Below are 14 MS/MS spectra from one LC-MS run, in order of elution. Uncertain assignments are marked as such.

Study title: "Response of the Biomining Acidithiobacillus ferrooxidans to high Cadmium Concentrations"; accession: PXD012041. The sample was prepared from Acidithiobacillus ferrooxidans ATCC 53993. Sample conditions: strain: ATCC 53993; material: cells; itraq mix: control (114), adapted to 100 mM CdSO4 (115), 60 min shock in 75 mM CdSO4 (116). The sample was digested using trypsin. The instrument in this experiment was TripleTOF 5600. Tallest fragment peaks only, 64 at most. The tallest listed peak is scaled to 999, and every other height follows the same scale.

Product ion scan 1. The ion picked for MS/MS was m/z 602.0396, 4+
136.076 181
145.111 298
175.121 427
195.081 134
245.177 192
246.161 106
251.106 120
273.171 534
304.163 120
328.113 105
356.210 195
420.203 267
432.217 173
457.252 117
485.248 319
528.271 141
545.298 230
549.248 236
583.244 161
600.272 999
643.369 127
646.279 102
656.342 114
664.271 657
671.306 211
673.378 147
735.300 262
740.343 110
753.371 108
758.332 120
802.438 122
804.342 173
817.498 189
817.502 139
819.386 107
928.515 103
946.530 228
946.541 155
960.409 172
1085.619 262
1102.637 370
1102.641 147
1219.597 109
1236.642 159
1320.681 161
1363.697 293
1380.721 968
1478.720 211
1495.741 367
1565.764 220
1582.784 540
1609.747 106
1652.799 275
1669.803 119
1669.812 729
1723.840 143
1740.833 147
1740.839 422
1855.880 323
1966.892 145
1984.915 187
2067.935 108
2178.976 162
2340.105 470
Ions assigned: no assignments
Top candidate: no reliable match

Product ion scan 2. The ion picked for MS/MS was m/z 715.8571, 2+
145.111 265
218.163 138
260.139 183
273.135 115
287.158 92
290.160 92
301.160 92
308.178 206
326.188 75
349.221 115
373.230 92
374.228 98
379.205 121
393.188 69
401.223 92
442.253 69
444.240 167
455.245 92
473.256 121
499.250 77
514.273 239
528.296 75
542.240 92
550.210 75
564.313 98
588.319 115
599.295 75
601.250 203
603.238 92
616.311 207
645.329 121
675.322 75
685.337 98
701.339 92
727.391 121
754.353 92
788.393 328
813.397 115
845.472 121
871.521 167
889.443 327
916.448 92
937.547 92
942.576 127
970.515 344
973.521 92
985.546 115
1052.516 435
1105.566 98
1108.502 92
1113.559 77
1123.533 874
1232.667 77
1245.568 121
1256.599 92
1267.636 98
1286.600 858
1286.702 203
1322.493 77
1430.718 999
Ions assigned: intact tag = 145.111; b1 = 308.178; b2 = 379.205; a3 = 514.273; y5-17 = 601.250; y7 = 788.393; y8 = 889.443; y9 = 1052.516; y10 = 1123.533; b10 = 1256.599; p = 1430.718
Top candidate: (+144.10)-YAYTGLQAEDR
ID confidence: low, 60%
Lower-ranked matches: other (low, 40%)

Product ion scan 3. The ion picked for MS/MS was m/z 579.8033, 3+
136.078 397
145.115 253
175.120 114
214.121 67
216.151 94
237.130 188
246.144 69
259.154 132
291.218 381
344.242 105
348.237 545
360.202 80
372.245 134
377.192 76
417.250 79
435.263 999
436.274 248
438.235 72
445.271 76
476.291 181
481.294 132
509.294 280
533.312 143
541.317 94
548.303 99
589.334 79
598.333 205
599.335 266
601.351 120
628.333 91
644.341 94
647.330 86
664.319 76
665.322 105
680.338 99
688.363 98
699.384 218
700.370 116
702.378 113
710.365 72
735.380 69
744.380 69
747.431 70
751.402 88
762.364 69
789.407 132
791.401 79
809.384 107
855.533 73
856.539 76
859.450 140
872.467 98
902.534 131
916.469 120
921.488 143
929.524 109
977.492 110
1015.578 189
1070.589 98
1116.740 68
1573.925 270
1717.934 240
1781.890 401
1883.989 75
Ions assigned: no assignments
Top candidate: no reliable match

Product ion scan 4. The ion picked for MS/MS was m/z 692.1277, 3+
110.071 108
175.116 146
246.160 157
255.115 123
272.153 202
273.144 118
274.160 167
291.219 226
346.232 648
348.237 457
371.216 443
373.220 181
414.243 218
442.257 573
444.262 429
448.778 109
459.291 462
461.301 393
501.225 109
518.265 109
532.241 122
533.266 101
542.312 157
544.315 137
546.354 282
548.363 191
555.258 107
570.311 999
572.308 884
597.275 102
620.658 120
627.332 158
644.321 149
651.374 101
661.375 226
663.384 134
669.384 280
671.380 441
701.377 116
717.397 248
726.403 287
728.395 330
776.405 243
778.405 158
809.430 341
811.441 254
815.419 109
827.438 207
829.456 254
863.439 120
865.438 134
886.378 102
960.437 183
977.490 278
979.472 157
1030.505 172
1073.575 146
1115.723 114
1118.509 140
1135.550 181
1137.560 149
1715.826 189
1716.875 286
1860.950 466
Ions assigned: no assignments
Top candidate: no reliable match

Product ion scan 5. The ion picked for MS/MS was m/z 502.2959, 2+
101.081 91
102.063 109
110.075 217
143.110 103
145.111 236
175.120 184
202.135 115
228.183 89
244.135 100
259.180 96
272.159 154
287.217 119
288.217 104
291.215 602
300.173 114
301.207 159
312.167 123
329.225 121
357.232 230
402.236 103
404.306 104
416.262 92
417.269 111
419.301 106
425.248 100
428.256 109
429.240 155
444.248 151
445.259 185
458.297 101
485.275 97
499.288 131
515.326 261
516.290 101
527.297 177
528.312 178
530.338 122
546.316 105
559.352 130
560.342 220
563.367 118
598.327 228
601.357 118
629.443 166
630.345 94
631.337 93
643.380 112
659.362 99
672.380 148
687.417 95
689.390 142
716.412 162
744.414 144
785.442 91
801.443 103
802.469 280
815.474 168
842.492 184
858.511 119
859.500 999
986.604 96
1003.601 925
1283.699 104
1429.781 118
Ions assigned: no assignments
Top candidate: no peptide assigned

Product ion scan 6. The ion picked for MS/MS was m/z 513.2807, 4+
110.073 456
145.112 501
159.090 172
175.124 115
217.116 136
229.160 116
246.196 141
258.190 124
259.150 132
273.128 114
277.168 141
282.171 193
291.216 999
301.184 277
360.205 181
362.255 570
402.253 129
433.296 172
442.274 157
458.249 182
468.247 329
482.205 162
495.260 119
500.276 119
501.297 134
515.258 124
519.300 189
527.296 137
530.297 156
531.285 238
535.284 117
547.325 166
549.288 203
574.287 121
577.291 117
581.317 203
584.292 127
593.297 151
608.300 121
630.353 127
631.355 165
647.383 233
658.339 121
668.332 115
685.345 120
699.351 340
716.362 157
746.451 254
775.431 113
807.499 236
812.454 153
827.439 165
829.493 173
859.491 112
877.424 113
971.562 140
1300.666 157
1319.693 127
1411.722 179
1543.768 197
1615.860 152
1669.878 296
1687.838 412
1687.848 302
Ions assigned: Imm-H = 110.073; Imm-W = 159.090; b1 = 282.171; y1 = 291.216; b2 = 468.247; y8^2 = 535.284; b9^2 = 584.292; y4-17 = 630.353; y4 = 647.383; y5 = 746.451
Top candidate: (+144.10)-HWIITDAEGHVQEVK(+144.10)
ID confidence: medium, 80%
Lower-ranked matches: other (very low, 20%)

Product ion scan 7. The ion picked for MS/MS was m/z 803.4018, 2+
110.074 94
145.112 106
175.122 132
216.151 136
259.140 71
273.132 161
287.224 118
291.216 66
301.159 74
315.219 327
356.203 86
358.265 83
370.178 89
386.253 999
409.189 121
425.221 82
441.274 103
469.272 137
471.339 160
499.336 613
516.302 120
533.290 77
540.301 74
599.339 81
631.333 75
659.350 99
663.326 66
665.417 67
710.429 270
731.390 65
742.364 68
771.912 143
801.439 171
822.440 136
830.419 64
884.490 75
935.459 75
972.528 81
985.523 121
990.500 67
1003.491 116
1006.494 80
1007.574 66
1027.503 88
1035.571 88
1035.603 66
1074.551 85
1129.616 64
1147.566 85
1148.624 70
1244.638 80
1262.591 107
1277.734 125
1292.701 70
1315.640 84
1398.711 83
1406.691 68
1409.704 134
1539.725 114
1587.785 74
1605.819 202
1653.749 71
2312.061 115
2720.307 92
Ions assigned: no assignments
Top candidate: no peptide assigned

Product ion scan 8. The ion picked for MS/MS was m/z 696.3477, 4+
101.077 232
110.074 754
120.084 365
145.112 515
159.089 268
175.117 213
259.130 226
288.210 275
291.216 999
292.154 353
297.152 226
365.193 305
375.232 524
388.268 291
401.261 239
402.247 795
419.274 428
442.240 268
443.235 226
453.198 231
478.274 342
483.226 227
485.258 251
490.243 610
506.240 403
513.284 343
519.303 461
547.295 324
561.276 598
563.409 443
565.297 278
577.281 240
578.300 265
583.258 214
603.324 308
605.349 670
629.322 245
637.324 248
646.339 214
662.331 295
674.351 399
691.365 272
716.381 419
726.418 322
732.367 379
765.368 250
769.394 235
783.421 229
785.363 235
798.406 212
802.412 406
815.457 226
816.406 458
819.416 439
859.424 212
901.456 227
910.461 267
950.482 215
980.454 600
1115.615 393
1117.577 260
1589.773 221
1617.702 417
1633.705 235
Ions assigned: y1 = 175.117; y3 = 375.232; b4 = 519.303; y5 = 637.324; y15-18^2 = 950.482; b8 = 980.454
Top candidate: (+144.10)-FGIGMNTDHTLEEVGK(+144.10)QFDVTR
ID confidence: low, 55%
Lower-ranked matches: other (low, 45%)

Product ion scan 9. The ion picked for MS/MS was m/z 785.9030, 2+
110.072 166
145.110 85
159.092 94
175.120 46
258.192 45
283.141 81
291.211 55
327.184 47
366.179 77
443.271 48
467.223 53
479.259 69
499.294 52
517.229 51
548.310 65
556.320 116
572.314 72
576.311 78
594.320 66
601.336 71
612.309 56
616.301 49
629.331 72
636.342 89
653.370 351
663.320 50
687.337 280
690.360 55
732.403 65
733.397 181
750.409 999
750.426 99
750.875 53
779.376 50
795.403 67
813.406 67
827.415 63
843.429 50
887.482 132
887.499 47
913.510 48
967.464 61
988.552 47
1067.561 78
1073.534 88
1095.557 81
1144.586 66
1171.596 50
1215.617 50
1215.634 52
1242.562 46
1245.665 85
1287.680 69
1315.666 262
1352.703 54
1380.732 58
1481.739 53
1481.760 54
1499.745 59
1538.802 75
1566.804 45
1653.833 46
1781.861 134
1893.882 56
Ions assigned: no assignments
Top candidate: not identified

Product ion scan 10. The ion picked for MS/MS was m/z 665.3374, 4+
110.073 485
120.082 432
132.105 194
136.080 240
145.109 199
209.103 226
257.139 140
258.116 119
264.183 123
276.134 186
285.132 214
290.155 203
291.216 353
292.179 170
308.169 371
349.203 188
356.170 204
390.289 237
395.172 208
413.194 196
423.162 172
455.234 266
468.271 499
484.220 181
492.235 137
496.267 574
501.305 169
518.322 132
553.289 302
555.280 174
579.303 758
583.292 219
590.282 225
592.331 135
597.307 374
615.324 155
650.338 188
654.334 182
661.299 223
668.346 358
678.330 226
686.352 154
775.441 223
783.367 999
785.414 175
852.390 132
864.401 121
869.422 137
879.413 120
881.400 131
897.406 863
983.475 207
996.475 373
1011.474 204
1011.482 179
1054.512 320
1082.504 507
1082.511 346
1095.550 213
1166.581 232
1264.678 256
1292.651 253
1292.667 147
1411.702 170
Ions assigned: Imm-H = 110.073; intact tag = 145.109; y1 = 291.216; y4 = 654.334; b7 = 1011.482; y9 = 1166.581; b10 = 1292.651
Top candidate: (+144.10)-WM(+15.99)EVAPHIPASILSNPTTM(+15.99)DK(+144.10)
ID confidence: very low, 30%
Lower-ranked matches: other (medium, 70%)

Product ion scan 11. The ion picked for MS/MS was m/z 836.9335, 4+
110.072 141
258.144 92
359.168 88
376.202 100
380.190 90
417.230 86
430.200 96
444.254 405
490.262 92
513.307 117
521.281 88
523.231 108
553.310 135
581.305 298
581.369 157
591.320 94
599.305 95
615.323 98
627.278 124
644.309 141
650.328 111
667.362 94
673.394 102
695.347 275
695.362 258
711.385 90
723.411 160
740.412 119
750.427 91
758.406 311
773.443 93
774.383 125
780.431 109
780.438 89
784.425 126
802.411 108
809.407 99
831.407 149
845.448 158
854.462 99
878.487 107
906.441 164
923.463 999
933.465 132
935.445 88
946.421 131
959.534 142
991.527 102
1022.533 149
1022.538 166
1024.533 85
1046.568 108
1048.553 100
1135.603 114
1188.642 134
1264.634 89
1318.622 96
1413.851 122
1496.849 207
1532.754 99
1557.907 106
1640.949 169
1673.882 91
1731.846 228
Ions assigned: Imm-H = 110.072; y5 = 521.281; y15^2 = 802.411; y8-17 = 845.448; y9 = 959.534; b9 = 1048.553
Top candidate: (+144.10)-AALDAHPDLPPSAVEIEITETAPLLDFAGAR
ID confidence: low, 55%
Lower-ranked matches: other (low, 45%)

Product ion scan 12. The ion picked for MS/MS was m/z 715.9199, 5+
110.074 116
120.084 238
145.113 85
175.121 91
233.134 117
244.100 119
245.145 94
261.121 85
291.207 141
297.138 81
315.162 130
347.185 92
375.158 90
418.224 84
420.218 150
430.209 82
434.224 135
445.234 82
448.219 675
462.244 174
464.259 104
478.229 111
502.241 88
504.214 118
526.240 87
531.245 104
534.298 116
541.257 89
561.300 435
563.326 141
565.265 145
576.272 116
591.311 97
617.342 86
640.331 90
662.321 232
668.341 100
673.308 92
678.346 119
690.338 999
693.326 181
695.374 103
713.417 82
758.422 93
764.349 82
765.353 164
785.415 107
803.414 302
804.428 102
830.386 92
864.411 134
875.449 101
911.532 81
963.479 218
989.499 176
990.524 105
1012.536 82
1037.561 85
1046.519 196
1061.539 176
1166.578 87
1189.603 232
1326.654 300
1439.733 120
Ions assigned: no assignments
Top candidate: no reliable match

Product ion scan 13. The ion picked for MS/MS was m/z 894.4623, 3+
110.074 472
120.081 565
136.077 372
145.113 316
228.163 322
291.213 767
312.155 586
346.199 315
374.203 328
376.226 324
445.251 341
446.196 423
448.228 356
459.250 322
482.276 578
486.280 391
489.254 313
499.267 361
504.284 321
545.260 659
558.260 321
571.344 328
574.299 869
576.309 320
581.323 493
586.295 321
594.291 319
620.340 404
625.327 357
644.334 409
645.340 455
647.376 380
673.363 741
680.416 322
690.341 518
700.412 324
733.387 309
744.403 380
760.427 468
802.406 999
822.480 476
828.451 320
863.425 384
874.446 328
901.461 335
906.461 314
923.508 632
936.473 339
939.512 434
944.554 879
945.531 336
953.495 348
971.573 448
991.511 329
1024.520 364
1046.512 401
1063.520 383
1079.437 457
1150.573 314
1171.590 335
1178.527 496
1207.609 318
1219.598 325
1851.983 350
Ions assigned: Imm-Y = 136.077; y1 = 291.213; b4 = 445.251; b5 = 574.299; y4 = 647.376; b6 = 673.363; b7 = 802.406; b10 = 1178.527
Top candidate: (+144.10)-TGAAEVEC(+45.99)QVPVDVAVYLLNEK(+144.10)
ID confidence: medium, 75%
Lower-ranked matches: other (very low, 25%)

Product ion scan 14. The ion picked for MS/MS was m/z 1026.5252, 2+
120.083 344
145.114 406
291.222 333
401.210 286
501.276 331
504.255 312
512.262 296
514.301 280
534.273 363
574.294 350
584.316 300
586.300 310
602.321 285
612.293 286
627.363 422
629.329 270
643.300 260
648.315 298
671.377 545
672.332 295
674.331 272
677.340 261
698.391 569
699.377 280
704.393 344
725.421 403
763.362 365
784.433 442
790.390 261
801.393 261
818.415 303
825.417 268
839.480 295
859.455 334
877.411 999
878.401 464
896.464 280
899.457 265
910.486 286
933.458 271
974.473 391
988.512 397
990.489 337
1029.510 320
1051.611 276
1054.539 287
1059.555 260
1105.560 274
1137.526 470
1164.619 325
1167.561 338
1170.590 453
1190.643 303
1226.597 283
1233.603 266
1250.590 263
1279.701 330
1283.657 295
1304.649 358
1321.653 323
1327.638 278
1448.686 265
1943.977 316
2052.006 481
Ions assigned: no assignments
Top candidate: unassigned